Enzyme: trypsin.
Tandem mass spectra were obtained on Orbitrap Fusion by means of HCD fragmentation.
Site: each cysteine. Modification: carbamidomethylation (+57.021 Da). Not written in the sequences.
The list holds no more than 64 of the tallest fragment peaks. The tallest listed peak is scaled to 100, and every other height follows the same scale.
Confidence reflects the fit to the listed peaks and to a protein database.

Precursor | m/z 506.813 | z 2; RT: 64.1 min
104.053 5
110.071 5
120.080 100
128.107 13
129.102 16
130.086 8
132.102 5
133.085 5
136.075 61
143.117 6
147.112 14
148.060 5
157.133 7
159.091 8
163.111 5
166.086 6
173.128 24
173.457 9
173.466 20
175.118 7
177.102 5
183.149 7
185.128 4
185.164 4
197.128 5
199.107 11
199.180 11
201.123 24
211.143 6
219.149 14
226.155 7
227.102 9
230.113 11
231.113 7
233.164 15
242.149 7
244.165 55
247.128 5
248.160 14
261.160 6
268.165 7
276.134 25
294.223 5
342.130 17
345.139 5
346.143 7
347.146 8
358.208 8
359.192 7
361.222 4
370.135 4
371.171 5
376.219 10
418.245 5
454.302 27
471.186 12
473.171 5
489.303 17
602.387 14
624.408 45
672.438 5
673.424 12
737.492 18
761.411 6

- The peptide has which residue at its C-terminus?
  Lysine (K)

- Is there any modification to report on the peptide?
  No, none.

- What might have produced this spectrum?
  1. AGFLGIPIPK (confidence 0.99)

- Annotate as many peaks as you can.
  147.112 (y1 +K), 244.165 (y2 +P), 454.302 (y4 +PI), 624.408 (y6 +GI), 737.492 (y7 +L), 276.134 (b3 +AGF), 129.102 (y1-H2O), 130.086 (y1-NH3), 226.155 (y2-H2O), 268.165 (GIP internal), 120.080 (imm F)